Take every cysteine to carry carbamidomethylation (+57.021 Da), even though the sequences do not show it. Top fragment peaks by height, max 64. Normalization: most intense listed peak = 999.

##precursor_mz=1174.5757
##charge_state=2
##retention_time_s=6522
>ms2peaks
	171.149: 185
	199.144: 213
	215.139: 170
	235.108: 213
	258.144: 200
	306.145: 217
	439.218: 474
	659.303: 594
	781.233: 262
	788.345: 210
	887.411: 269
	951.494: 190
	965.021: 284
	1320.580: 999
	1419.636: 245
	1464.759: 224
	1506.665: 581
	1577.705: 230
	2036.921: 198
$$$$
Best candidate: no peptide assigned

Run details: Taxon: Cajanus cajan. Leaf proteomes of pod borer susceptible Cajanus cajan and resistant wild relative Cajanus platycarpus are compared after Helicoverpa armigera herbivory. The design likely includes control and herbivore-fed leaves at time points such as 96 h. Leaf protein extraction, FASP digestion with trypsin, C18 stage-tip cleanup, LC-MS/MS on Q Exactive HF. Experimental condition: material: leaf. Proteins were digested with trypsin. The data come from Q Exactive HF.